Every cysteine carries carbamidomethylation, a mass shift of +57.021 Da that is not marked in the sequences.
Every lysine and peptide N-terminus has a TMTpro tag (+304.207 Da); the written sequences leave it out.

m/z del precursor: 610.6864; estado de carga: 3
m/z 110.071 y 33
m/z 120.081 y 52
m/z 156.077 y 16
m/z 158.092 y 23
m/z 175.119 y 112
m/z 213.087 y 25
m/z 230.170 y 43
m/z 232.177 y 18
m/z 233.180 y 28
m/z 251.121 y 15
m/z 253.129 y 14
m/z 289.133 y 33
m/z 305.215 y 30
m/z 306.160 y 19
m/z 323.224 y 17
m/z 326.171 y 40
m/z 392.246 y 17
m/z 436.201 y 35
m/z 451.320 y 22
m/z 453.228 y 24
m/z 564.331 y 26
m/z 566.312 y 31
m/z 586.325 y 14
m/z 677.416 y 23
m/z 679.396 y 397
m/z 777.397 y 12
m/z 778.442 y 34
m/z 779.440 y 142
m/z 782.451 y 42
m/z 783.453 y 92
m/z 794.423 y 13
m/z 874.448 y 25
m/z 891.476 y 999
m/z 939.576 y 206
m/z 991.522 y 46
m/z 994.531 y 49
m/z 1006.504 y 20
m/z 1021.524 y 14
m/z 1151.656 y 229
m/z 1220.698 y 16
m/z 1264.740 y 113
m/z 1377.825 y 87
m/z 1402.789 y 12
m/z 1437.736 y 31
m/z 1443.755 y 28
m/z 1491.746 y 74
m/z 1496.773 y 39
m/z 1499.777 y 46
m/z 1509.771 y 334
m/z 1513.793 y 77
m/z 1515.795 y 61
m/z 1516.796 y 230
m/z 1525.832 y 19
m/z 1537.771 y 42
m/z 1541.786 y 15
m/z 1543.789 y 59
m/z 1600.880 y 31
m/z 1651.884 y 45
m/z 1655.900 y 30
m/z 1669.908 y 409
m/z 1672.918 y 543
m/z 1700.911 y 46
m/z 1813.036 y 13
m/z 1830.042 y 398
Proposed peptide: SKDPDILFMR
Confidence: 99%
Monoisotopic mass: 1829.0366 Da
Matched intensity: 51%
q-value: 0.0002
Residues the ladder does not order: none
Marked peaks:
m/z 110.071 y 33 assignment unknown
m/z 120.081 y 52 assignment immonium F
m/z 156.077 y 16 assignment unknown
m/z 158.092 y 23 assignment y1-NH3
m/z 175.119 y 112 assignment y1
m/z 213.087 y 25 assignment DP internal
m/z 230.170 y 43 assignment unknown
m/z 232.177 y 18 assignment unknown
m/z 233.180 y 28 assignment unknown
m/z 251.121 y 15 assignment unknown
m/z 253.129 y 14 assignment unknown
m/z 289.133 y 33 assignment y2-NH3
m/z 305.215 y 30 assignment intact tag
m/z 306.160 y 19 assignment y2
m/z 323.224 y 17 assignment unknown
m/z 326.171 y 40 assignment PDI internal
m/z 392.246 y 17 assignment b1
m/z 436.201 y 35 assignment y3-NH3
m/z 451.320 y 22 assignment unknown
m/z 453.228 y 24 assignment y3
m/z 564.331 y 26 assignment unknown
m/z 566.312 y 31 assignment y4
m/z 586.325 y 14 assignment PDILF internal
m/z 677.416 y 23 assignment unknown
m/z 679.396 y 397 assignment y5
m/z 777.397 y 12 assignment y6-NH3
m/z 778.442 y 34 assignment unknown
m/z 779.440 y 142 assignment unknown
m/z 782.451 y 42 assignment unknown
m/z 783.453 y 92 assignment unknown
m/z 794.423 y 13 assignment y6
m/z 874.448 y 25 assignment y7-NH3
m/z 891.476 y 999 assignment y7
m/z 939.576 y 206 assignment b3
m/z 991.522 y 46 assignment unknown
m/z 994.531 y 49 assignment unknown
m/z 1006.504 y 20 assignment y8
m/z 1021.524 y 14 assignment unknown
m/z 1151.656 y 229 assignment b5
m/z 1220.698 y 16 assignment unknown
m/z 1264.740 y 113 assignment b6
m/z 1377.825 y 87 assignment b7
m/z 1402.789 y 12 assignment unknown
m/z 1437.736 y 31 assignment unknown
m/z 1443.755 y 28 assignment unknown
m/z 1491.746 y 74 assignment unknown
m/z 1496.773 y 39 assignment unknown
m/z 1499.777 y 46 assignment unknown
m/z 1509.771 y 334 assignment unknown
m/z 1513.793 y 77 assignment unknown
m/z 1515.795 y 61 assignment unknown
m/z 1516.796 y 230 assignment unknown
m/z 1525.832 y 19 assignment unknown
m/z 1537.771 y 42 assignment unknown
m/z 1541.786 y 15 assignment unknown
m/z 1543.789 y 59 assignment unknown
m/z 1600.880 y 31 assignment unknown
m/z 1651.884 y 45 assignment unknown
m/z 1655.900 y 30 assignment unknown
m/z 1669.908 y 409 assignment unknown
m/z 1672.918 y 543 assignment unknown
m/z 1700.911 y 46 assignment unknown
m/z 1813.036 y 13 assignment unknown
m/z 1830.042 y 398 assignment precursor

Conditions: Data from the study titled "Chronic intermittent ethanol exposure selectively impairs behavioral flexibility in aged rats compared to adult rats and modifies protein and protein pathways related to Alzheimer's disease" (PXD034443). The sample under study is from Rattus norvegicus. Experimental condition: material: hippocampus; time: aged (70 weeks old at start); tmt mix: ethanol gavage and water gavage rats; fraction: 9. enzyme=trypsin. Which instrument? Q Exactive HF.